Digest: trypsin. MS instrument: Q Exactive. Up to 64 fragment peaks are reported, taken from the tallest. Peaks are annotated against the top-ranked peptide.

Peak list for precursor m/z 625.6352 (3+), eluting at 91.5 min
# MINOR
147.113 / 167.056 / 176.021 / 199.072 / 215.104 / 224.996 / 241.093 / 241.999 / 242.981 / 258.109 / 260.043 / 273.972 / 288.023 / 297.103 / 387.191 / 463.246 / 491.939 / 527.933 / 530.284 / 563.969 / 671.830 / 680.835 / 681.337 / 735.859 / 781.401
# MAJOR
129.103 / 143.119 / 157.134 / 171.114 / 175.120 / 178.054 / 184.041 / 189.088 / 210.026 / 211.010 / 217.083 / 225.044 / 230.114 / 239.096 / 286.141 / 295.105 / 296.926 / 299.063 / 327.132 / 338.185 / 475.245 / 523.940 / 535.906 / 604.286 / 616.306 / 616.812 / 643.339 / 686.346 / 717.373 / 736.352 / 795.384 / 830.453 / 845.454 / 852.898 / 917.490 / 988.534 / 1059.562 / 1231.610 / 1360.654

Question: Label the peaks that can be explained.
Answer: 175.120 (y1) | 338.185 (y2) | 475.245 (y3) | 604.286 (y4) | 717.373 (y5) | 830.453 (y6) | 917.490 (y7) | 988.534 (y8) | 1059.562 (y9) | 530.284 (y9++) | 1231.610 (y11) | 616.306 (y11++) | 1360.654 (y12) | 680.835 (y12++) | 795.384 (y14++) | 852.898 (y15++) | 171.114 (b2) | 286.141 (b3) | 387.191 (b4) | 671.830 (y12-H2O++) | 735.859 (y13-H2O++) | 736.352 (y13-NH3++) | 143.119 (a2) | 189.088 (int. DT-CO) | 199.072 (int. DT-H2O) | 215.104 (int. VD) | 217.083 (int. DT) | 230.114 (int. TQ) | 258.109 (int. QE) | 616.812 (y11++ M+1) | 681.337 (y12++ M+1)

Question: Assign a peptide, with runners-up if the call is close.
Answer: AVDTQEGDAASLLEHYR - 0.99

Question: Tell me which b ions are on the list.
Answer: b2, b3 and b4.

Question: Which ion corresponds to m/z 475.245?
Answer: m/z 475.245: y3, the last 3 residues (HYR), charge 1+.

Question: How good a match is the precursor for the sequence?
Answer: The calculated m/z comes out at 625.6341, for an error of +1.7 ppm.

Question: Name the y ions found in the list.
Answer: y1, y2, y3, y4, y5, y6, y7, y8, y9, y11, y12, y14 and y15.